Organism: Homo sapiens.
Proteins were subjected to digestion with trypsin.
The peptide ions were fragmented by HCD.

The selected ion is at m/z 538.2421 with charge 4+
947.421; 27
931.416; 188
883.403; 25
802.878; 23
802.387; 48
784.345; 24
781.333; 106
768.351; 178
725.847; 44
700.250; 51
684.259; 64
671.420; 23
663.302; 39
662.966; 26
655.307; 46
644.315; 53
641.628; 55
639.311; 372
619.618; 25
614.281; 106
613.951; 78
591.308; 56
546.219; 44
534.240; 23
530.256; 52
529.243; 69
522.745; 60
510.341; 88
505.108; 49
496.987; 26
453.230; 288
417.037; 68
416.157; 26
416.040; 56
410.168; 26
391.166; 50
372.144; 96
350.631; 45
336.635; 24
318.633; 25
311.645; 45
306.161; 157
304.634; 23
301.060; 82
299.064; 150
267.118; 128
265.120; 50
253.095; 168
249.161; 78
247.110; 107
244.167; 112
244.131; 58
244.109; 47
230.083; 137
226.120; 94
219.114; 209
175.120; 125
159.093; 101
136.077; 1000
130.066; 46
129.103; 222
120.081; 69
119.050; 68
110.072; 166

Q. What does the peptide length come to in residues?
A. 15 amino acid residues.

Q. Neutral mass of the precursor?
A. (m/z − 1.00728) × 4 = 2148.939 Da.

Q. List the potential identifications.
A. YM[Oxidation]HDHYLDKYEWFMR
Certainty: 0.99
Lower-ranked matches: nothing close

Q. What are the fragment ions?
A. Y immonium = 136.077, y4 = 639.311, y3 = 453.230, y6 = 931.416, y5 = 768.351, internal-HD = 253.095, H immonium = 110.072, y2 = 306.161, y1 = 175.120, b2-CH4SO = 247.110, y13³⁺ 13C = 614.281, W immonium = 159.093, y13³⁺ = 613.951, F immonium = 120.081, internal-DHYL = 529.243, internal-DK = 244.131, y9²⁺ = 644.315, y7²⁺ = 530.256, b5 = 700.250, b5²⁺ = 350.631, y4-NH3²⁺ = 311.645, b8²⁺ = 546.219, y10²⁺ = 725.847, y14³⁺ 13C = 663.302, y14³⁺ = 662.966, internal-DHY = 416.157

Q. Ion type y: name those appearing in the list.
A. y1, y2, y3, y4, y5, y6, y7, y9, y10, y13 and y14.